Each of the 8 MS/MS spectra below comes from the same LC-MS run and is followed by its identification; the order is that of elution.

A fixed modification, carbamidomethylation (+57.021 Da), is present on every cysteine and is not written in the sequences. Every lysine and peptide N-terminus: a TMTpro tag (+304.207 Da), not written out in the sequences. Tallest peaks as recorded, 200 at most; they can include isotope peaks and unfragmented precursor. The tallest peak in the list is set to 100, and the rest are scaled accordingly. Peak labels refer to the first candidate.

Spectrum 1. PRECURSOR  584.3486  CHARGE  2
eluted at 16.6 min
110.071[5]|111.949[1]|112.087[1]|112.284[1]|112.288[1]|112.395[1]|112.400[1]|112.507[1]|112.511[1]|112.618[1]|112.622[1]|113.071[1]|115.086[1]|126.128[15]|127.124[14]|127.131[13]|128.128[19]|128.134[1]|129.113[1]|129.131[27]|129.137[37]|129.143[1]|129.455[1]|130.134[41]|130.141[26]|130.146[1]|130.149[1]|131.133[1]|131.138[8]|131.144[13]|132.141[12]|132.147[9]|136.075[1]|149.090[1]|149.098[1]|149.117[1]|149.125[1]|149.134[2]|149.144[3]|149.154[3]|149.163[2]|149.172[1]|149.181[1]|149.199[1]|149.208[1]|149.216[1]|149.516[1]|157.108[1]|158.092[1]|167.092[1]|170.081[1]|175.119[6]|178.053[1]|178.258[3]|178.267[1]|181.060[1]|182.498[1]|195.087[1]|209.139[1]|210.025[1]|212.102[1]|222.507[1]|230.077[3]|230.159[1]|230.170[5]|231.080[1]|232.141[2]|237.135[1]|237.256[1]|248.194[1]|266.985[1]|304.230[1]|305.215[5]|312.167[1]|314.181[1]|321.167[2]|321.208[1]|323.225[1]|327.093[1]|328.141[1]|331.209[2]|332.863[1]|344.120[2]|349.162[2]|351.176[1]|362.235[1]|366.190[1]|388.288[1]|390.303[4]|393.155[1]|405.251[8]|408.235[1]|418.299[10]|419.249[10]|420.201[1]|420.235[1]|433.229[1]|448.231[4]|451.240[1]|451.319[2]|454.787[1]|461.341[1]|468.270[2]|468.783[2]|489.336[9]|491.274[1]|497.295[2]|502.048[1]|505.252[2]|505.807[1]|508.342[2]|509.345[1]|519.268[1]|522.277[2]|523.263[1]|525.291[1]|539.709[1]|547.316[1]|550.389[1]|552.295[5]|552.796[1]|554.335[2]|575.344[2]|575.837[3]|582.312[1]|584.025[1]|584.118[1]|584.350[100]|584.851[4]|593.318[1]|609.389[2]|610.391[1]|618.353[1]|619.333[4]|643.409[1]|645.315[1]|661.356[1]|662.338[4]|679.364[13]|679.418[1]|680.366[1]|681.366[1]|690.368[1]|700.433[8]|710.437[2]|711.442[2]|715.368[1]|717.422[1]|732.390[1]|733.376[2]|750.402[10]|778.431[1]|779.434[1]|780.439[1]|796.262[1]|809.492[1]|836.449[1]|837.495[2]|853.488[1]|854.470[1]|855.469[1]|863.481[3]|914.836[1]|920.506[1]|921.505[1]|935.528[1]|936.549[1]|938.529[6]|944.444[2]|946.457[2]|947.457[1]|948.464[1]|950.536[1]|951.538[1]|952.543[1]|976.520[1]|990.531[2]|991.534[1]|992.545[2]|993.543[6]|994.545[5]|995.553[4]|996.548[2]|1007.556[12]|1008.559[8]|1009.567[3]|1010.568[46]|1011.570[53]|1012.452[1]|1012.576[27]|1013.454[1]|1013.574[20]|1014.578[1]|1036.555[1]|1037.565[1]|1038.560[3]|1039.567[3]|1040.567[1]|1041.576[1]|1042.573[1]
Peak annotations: 175.119 [y1 +R], 232.141 [y2 +G], 331.209 [y3 +V], 468.270 [y4 +H], 525.291 [y5 +G], 582.312 [y6 +G], 679.364 [y7 +P], 750.402 [y8 +A], 418.299 [b1 +L], 489.336 [b2 +A], 643.409 [b4 +PG], 700.433 [b5 +G], 837.495 [b6 +H], 419.249 [b6++], 468.783 [b7++ +V], 497.295 [b8++ +G], 157.108 [y1-H2O], 158.092 [y1-NH3], 314.181 [y3-NH3], 451.240 [y4-NH3], 662.338 [y7-NH3], 733.376 [y8-NH3], 390.303 [a1], 461.341 [a2], 809.492 [a6], 575.344 [precursor-H2O++], 575.837 [precursor-NH3++], 584.350 [precursor++], 212.102 [internal-PGG], 349.162 [internal-PGGH], 351.176 [internal-GGHV], 448.231 [internal-PGGHV], 505.252 [internal-PGGHVG], 110.071 [immonium H], 112.087 [immonium R-NH3], 129.113 [immonium R], 305.215 [intact tag], 126.128 [tag reporter], 127.124 [tag reporter], 127.131 [tag reporter], 128.128 [tag reporter], 128.134 [tag reporter], 129.131 [tag reporter], 129.137 [tag reporter], 129.143 [tag reporter], 130.134 [tag reporter], 130.141 [tag reporter], 130.146 [tag reporter], 131.133 [tag reporter], 131.138 [tag reporter], 131.144 [tag reporter], 132.141 [tag reporter], 132.147 [tag reporter], 584.851 [precursor++ 13C], 680.366 [y7 13C], 681.366 [y7 13C2]
Best match: LAPGGHVGR
Estimated confidence: secure
Alternative assignments: nothing close
Precursor error: -1.6 ppm

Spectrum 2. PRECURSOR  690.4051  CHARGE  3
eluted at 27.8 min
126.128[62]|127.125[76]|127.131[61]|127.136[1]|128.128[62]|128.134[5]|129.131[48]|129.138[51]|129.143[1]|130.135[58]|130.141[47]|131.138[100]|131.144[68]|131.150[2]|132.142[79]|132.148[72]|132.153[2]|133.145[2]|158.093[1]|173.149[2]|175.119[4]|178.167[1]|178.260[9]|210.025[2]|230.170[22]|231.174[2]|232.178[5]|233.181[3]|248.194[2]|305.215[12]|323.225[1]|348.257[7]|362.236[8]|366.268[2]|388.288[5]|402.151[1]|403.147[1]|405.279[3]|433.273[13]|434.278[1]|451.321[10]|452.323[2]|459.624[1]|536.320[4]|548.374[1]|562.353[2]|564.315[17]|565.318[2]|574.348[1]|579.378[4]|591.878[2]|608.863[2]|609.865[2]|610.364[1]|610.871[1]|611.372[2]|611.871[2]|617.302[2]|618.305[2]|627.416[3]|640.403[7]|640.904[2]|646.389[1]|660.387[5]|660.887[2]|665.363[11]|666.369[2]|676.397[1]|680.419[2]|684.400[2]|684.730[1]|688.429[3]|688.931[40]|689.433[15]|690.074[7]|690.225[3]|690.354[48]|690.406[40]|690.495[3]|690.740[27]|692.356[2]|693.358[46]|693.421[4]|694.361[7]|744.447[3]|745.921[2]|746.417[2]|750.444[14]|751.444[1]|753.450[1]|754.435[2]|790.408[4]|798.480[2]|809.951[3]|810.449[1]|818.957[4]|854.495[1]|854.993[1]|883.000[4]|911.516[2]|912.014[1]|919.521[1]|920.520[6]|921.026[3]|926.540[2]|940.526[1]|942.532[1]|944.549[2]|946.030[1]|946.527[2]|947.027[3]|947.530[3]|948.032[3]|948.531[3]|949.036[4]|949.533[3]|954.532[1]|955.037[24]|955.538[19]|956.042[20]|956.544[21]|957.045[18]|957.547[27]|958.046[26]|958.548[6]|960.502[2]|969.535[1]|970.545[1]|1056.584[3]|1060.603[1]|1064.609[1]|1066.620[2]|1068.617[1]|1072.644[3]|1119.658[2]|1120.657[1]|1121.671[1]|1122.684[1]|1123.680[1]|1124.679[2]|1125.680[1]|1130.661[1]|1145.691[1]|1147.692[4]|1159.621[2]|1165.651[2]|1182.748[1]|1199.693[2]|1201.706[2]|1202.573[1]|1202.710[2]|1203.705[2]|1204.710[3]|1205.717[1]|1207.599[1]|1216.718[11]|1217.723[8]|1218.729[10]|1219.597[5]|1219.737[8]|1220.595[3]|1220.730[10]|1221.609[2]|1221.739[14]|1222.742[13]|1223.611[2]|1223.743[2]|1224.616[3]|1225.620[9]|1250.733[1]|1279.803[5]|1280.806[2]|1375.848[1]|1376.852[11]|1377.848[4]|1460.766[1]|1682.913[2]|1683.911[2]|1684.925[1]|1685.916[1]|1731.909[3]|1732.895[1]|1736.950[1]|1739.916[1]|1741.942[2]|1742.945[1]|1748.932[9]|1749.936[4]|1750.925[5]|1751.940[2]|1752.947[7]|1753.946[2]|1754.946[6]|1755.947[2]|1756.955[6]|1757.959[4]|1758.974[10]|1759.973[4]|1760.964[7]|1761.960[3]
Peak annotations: 451.321 [y1 +K], 579.378 [y2 +Q], 693.421 [y3 +N], 750.444 [y4 +G], 1182.748 [y5 +K], 591.878 [y5++], 1279.803 [y6 +P], 640.403 [y6++], 1376.852 [y7 +P], 753.450 [y8++ +E], 854.495 [y10++ +AM], 362.236 [b1 +G], 433.273 [b2 +A], 564.315 [b3 +M], 693.358 [b4 +E], 790.408 [b5 +P], 660.387 [b7++ +PK], 745.921 [b9++ +GN], 809.951 [b10++ +Q], 562.353 [y2-NH3], 676.397 [y3-NH3], 680.419 [y7-NH3++], 744.447 [y8-H2O++], 405.279 [a2], 536.320 [a3], 665.363 [a4], 684.400 [precursor-H2O+++], 690.406 [precursor+++], 627.416 [internal-PPK], 798.480 [internal-PPKGN], 926.540 [internal-PPKGNQ], 305.215 [intact tag], 126.128 [tag reporter], 127.125 [tag reporter], 127.131 [tag reporter], 127.136 [tag reporter], 128.128 [tag reporter], 128.134 [tag reporter], 129.131 [tag reporter], 129.138 [tag reporter], 129.143 [tag reporter], 130.135 [tag reporter], 130.141 [tag reporter], 131.138 [tag reporter], 131.144 [tag reporter], 131.150 [tag reporter], 132.142 [tag reporter], 132.148 [tag reporter], 132.153 [tag reporter], 133.145 [tag reporter], 434.278 [b2 13C], 452.323 [y1 13C], 565.318 [b3 13C], 640.904 [y6++ 13C], 660.887 [b7++ 13C], 666.369 [a4 13C], 684.730 [precursor-H2O+++ 13C], 690.740 [precursor+++ 13C], 694.361 [b4 13C], 746.417 [b9++ 13C], 751.444 [y4 13C], 810.449 [b10++ 13C], 854.993 [y10++ 13C], 1280.806 [y6 13C], 1377.848 [y7 13C]
Best match: GAMEPPKGNQK
Estimated confidence: secure
Alternative assignments: nothing close
Precursor error: +0.7 ppm

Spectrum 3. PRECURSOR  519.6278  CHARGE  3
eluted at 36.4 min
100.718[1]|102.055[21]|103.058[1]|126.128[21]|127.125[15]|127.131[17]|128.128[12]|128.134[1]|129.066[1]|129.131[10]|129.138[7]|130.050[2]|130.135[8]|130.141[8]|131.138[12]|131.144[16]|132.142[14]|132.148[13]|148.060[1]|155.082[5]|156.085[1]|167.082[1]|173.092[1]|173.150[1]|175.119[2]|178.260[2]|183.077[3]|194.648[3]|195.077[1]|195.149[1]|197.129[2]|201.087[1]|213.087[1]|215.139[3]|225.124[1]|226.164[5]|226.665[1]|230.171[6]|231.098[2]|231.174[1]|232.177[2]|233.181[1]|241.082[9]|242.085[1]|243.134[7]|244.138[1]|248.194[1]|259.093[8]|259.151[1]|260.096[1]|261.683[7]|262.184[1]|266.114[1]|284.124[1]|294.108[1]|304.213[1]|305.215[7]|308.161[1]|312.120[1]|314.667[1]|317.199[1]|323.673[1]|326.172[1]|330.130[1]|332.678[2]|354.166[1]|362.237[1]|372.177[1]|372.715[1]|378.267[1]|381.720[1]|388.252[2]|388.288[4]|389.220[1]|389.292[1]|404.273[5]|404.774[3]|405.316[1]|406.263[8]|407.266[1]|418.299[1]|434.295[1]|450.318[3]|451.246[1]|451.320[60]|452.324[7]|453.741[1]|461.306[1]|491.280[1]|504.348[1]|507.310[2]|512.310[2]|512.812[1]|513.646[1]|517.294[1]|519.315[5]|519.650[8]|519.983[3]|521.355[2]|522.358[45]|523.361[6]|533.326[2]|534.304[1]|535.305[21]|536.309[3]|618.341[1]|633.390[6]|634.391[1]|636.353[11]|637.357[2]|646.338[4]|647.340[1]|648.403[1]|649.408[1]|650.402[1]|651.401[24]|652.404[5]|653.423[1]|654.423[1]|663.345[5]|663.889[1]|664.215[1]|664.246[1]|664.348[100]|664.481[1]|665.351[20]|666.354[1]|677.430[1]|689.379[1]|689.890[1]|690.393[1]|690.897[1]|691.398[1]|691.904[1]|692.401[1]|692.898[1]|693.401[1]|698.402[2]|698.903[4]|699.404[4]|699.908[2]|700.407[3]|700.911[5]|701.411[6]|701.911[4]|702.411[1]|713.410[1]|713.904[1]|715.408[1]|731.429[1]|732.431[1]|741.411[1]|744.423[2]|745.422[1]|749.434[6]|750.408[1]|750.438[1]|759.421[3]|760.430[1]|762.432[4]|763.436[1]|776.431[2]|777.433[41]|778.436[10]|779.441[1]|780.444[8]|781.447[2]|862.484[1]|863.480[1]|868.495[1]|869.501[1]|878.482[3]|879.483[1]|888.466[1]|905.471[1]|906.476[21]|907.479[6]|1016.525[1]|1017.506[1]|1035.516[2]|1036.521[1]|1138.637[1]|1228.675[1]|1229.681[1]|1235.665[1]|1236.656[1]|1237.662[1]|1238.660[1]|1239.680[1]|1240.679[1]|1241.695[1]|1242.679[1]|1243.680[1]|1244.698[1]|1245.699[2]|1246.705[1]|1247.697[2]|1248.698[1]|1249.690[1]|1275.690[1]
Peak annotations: 451.320 [y1 +K], 226.164 [y1++], 522.358 [y2 +A], 261.683 [y2++], 651.401 [y3 +E], 780.444 [y4 +E], 406.263 [b1 +T], 535.305 [b2 +E], 664.348 [b3 +E], 777.433 [b4 +L], 906.476 [b5 +E], 1035.516 [b6 +E], 434.295 [y1-NH3], 504.348 [y2-H2O], 633.390 [y3-H2O], 317.199 [y3-H2O++], 762.432 [y4-H2O], 381.720 [y4-H2O++], 517.294 [b2-H2O], 646.338 [b3-H2O], 759.421 [b4-H2O], 888.466 [b5-H2O], 1017.506 [b6-H2O], 378.267 [a1], 507.310 [a2], 636.353 [a3], 749.434 [a4], 878.482 [a5], 173.092 [internal-EA-CO], 183.077 [internal-EA-H2O], 201.087 [internal-EA], 215.139 [internal-EL-CO], 225.124 [internal-EL-H2O], 231.098 [internal-EE-CO], 241.082 [internal-EE-H2O], 243.134 [internal-EL], 259.093 [internal-EE], 312.120 [internal-EEA-H2O], 330.130 [internal-EEA], 354.166 [internal-EEL-H2O], 372.177 [internal-EEL], 102.055 [immonium E], 305.215 [intact tag], 126.128 [tag reporter], 127.125 [tag reporter], 127.131 [tag reporter], 128.128 [tag reporter], 128.134 [tag reporter], 129.131 [tag reporter], 129.138 [tag reporter], 130.135 [tag reporter], 130.141 [tag reporter], 131.138 [tag reporter], 131.144 [tag reporter], 132.142 [tag reporter], 132.148 [tag reporter], 103.058 [immonium E 13C], 226.665 [y1++ 13C], 242.085 [internal-EE-H2O 13C], 244.138 [internal-EL 13C], 260.096 [internal-EE 13C], 262.184 [y2++ 13C], 407.266 [b1 13C], 452.324 [y1 13C], 523.361 [y2 13C], 536.309 [b2 13C], 634.391 [y3-H2O 13C], 637.357 [a3 13C], 647.340 [b3-H2O 13C], 652.404 [y3 13C], 665.351 [b3 13C], 666.354 [b3 13C2], 750.438 [a4 13C], 760.430 [b4-H2O 13C], 763.436 [y4-H2O 13C], 778.436 [b4 13C], 779.441 [b4 13C2], 781.447 [y4 13C], 879.483 [a5 13C], 907.479 [b5 13C], 1036.521 [b6 13C]
Best match: TEELEEAK
Estimated confidence: secure
Alternative assignments: nothing close
Precursor error: +1.6 ppm

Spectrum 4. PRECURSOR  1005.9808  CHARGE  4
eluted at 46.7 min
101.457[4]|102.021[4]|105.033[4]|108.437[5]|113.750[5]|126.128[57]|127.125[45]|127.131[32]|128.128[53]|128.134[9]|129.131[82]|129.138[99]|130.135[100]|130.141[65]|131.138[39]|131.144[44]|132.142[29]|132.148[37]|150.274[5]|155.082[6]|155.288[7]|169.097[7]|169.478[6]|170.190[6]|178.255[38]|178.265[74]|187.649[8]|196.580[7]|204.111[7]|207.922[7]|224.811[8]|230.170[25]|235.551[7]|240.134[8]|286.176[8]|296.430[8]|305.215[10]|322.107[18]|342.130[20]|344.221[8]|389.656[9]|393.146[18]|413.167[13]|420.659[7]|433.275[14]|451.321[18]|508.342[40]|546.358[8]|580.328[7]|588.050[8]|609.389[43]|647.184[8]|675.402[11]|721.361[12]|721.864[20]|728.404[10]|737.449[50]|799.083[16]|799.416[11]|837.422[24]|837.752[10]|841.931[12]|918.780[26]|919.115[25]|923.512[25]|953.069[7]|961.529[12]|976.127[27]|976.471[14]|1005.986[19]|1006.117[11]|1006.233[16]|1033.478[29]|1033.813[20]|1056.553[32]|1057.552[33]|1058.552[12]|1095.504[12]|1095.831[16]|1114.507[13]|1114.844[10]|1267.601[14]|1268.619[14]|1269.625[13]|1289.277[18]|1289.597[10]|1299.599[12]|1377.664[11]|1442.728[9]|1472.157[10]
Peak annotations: 451.321 [y1 +K], 508.342 [y2 +G], 609.389 [y3 +T], 737.449 [y5 +GA], 923.512 [y7 +AD], 1267.601 [y11], 433.275 [b1 +Q], 546.358 [b2 +L], 675.402 [b3 +E], 961.529 [b6 +SQA], 799.083 [b15+++], 837.422 [b16+++ +D], 1377.664 [b18++ +ED], 918.780 [b18+++], 976.127 [b20+++ +GD], 1033.478 [b22+++ +GD], 1095.504 [b24+++ +AD], 1114.507 [b25+++ +G], 1005.986 [precursor++++], 305.215 [intact tag], 126.128 [tag reporter], 127.125 [tag reporter], 127.131 [tag reporter], 128.128 [tag reporter], 128.134 [tag reporter], 129.131 [tag reporter], 129.138 [tag reporter], 130.135 [tag reporter], 130.141 [tag reporter], 131.138 [tag reporter], 131.144 [tag reporter], 132.142 [tag reporter], 132.148 [tag reporter], 799.416 [b15+++ 13C], 837.752 [b16+++ 13C], 919.115 [b18+++ 13C], 1006.233 [precursor++++ 13C], 1033.813 [b22+++ 13C], 1095.831 [b24+++ 13C], 1114.844 [b25+++ 13C]
Best match: QLESQALEEKERDDDDEDGDGDADGATGK
Estimated confidence: probable
Alternative assignments: nothing close
Precursor error: -4.9 ppm

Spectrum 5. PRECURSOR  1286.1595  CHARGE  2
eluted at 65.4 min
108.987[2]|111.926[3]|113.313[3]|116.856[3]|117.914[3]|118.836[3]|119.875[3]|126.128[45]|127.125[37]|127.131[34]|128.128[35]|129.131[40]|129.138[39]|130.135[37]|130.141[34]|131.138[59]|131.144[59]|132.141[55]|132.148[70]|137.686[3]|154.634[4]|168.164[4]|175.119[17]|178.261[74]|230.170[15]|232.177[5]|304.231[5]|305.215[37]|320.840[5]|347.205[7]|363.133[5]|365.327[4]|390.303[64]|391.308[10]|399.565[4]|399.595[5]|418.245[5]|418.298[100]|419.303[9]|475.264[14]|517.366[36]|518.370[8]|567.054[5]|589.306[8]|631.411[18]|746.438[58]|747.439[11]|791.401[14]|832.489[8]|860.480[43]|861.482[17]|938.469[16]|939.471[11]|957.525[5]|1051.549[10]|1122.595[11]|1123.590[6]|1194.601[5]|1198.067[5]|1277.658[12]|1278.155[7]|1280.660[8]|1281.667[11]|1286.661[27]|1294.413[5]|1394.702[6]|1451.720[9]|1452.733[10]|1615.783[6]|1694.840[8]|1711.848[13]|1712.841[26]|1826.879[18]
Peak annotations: 175.119 [y1 +R], 347.205 [y3 +TA], 418.245 [y4 +A], 475.264 [y5 +G], 589.306 [y6 +N], 791.401 [y8 +TT], 938.469 [y9 +F], 1051.549 [y10 +I], 1122.595 [y11 +A], 1280.660 [y13 +GT], 1394.702 [y14 +N], 1451.720 [y15 +G], 1711.848 [y17 +PY], 418.298 [b1 +I], 517.366 [b2 +V], 631.411 [b3 +N], 746.438 [b4 +D], 860.480 [b5 +N], 957.525 [b6 +P], 390.303 [a1], 832.489 [a5], 1277.658 [precursor-NH3++], 305.215 [intact tag], 126.128 [tag reporter], 127.125 [tag reporter], 127.131 [tag reporter], 128.128 [tag reporter], 129.131 [tag reporter], 129.138 [tag reporter], 130.135 [tag reporter], 130.141 [tag reporter], 131.138 [tag reporter], 131.144 [tag reporter], 132.141 [tag reporter], 132.148 [tag reporter], 391.308 [a1 13C], 419.303 [b1 13C], 518.370 [b2 13C], 747.439 [b4 13C], 861.482 [b5 13C], 939.471 [y9 13C], 1123.590 [y11 13C], 1278.155 [precursor-NH3++ 13C], 1281.667 [y13 13C], 1452.733 [y15 13C], 1712.841 [y17 13C]
Best match: IVNDNPYGNGTAIFTTNGATAR
Estimated confidence: secure
Alternative assignments: nothing close
Precursor error: -0.2 ppm

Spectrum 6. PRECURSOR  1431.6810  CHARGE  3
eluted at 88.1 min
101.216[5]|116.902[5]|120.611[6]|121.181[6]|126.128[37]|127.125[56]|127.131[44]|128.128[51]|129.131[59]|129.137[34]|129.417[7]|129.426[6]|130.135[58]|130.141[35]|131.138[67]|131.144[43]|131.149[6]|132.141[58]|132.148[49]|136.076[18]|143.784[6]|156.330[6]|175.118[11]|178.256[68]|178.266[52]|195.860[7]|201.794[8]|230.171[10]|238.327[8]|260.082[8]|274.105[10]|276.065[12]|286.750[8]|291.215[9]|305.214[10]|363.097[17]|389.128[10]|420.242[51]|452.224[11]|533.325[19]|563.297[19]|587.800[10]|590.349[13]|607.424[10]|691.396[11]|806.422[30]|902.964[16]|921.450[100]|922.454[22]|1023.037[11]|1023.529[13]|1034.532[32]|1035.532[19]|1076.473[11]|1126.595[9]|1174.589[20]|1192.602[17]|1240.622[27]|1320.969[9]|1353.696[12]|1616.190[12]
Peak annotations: 175.118 [y1 +R], 607.424 [y2 +K], 563.297 [y6++], 1240.622 [y7 +D], 1353.696 [y8 +I], 1023.037 [y15++], 420.242 [b1 +D], 533.325 [b2 +L], 590.349 [b3 +G], 691.396 [b4 +T], 806.422 [b5 +D], 921.450 [b6 +D], 1034.532 [b7 +L], 1192.602 [b9 +GT], 1174.589 [b9-H2O], 274.105 [internal-GTD], 276.065 [internal-CD], 363.097 [internal-SCD], 389.128 [internal-GTDD], 136.076 [immonium Y], 305.214 [intact tag], 126.128 [tag reporter], 127.125 [tag reporter], 127.131 [tag reporter], 128.128 [tag reporter], 129.131 [tag reporter], 129.137 [tag reporter], 130.135 [tag reporter], 130.141 [tag reporter], 131.138 [tag reporter], 131.144 [tag reporter], 131.149 [tag reporter], 132.141 [tag reporter], 132.148 [tag reporter], 922.454 [b6 13C], 1035.532 [b7 13C]
Best match: DLGTDDLGTYSCDVTDTDGIASSYLIDEEEMKR
Estimated confidence: probable
Alternative assignments: nothing close
Precursor error: +2.1 ppm

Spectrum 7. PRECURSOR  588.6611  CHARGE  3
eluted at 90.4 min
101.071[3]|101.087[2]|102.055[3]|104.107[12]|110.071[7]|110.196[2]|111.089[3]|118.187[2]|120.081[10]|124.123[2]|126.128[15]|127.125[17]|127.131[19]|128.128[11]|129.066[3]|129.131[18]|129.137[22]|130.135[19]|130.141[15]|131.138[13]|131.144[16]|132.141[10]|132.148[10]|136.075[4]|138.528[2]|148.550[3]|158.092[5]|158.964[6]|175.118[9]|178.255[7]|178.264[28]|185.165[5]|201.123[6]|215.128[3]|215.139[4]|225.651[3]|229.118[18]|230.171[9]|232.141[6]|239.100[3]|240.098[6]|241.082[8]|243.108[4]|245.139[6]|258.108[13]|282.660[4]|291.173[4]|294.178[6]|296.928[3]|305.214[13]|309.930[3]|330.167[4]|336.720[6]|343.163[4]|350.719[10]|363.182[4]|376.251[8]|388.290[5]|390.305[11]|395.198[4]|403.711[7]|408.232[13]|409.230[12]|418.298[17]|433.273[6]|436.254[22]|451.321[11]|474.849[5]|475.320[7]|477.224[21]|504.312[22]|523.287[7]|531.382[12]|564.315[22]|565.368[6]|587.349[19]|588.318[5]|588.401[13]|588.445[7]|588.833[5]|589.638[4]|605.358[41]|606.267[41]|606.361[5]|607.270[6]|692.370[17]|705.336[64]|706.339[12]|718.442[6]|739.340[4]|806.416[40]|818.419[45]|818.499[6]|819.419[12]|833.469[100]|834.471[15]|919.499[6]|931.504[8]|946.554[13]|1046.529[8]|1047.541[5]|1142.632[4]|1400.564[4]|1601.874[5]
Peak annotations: 175.118 [y1 +R], 232.141 [y2 +G], 363.182 [y3 +M], 477.224 [y4 +N], 606.267 [y5 +E], 705.336 [y6 +V], 818.419 [y7 +L], 931.504 [y8 +I], 1046.529 [y9 +D], 376.251 [b1 +A], 433.273 [b2 +G], 504.312 [b3 +A], 605.358 [b4 +T], 718.442 [b5 +L], 833.469 [b6 +D], 946.554 [b7 +I], 158.092 [y1-NH3], 101.071 [internal-GA-CO], 129.066 [internal-GA], 201.123 [internal-LD-CO], 215.139 [internal-TL], 229.118 [internal-LD], 330.167 [internal-TLD], 343.163 [internal-VEN], 102.055 [immonium E], 305.214 [intact tag], 126.128 [tag reporter], 127.125 [tag reporter], 127.131 [tag reporter], 128.128 [tag reporter], 129.131 [tag reporter], 129.137 [tag reporter], 130.135 [tag reporter], 130.141 [tag reporter], 131.138 [tag reporter], 131.144 [tag reporter], 132.141 [tag reporter], 132.148 [tag reporter], 606.361 [b4 13C], 607.270 [y5 13C], 706.339 [y6 13C], 819.419 [y7 13C], 834.471 [b6 13C], 1047.541 [y9 13C]
Best match: AGATLDILVENMGR
Estimated confidence: secure
Alternative assignments: nothing close
Precursor error: +2.4 ppm

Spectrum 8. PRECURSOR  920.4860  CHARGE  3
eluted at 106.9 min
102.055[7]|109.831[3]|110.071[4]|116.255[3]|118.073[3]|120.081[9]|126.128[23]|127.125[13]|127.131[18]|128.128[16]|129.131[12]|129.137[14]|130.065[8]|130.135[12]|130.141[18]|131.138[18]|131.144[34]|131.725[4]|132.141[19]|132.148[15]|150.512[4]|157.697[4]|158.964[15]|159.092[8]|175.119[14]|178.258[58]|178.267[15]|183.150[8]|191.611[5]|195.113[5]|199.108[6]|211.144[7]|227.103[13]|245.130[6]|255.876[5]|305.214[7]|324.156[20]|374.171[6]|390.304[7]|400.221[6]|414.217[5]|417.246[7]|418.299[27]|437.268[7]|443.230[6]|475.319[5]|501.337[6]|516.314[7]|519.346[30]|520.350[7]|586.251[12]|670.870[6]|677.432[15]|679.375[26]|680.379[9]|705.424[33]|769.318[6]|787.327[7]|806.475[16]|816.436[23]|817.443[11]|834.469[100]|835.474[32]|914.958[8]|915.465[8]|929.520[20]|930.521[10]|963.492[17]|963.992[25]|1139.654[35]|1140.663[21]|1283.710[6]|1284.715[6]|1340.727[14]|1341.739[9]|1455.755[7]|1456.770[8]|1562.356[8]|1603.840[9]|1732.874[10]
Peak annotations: 175.119 [y1 +R], 417.246 [y3 +LE], 516.314 [y4 +V], 679.375 [y5 +Y], 816.436 [y6 +H], 929.520 [y7 +L], 1139.654 [y9 +PI], 1283.710 [y11 +GS], 1340.727 [y12 +G], 670.870 [y12++], 1455.755 [y13 +D], 914.958 [y16++ +PEF], 963.492 [y17++ +P], 418.299 [b1 +L], 519.346 [b2 +T], 705.424 [b3 +W], 834.469 [b4 +E], 400.221 [y3-NH3], 501.337 [b2-H2O], 390.304 [a1], 677.432 [a3], 806.475 [a4], 183.150 [internal-PI-CO], 195.113 [internal-PP], 199.108 [internal-EP-CO], 211.144 [internal-PI], 227.103 [internal-EP], 324.156 [internal-EPP], 374.171 [internal-PEF], 414.217 [internal-LHY], 586.251 [internal-PPEFD], 102.055 [immonium E], 110.071 [immonium H], 120.081 [immonium F], 159.092 [immonium W], 305.214 [intact tag], 126.128 [tag reporter], 127.125 [tag reporter], 127.131 [tag reporter], 128.128 [tag reporter], 129.131 [tag reporter], 129.137 [tag reporter], 130.135 [tag reporter], 130.141 [tag reporter], 131.138 [tag reporter], 131.144 [tag reporter], 132.141 [tag reporter], 132.148 [tag reporter], 520.350 [b2 13C], 680.379 [y5 13C], 817.443 [y6 13C], 835.474 [b4 13C], 915.465 [y16++ 13C], 930.521 [y7 13C], 963.992 [y17++ 13C], 1140.663 [y9 13C], 1284.715 [y11 13C], 1341.739 [y12 13C], 1456.770 [y13 13C]
Best match: LTWEPPEFDGGSPILHYVLER
Estimated confidence: secure
Alternative assignments: nothing close
Precursor error: +2.6 ppm

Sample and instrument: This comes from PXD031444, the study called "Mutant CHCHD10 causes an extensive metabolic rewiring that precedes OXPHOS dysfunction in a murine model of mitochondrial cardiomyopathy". The sample material stems from Mus musculus. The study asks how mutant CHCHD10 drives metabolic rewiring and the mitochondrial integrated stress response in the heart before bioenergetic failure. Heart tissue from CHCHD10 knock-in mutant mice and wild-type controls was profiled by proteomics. Conditions of this sample: material: heart. Proteolytic enzyme: trypsin. Run on Orbitrap Fusion Lumos, fragmented with HCD.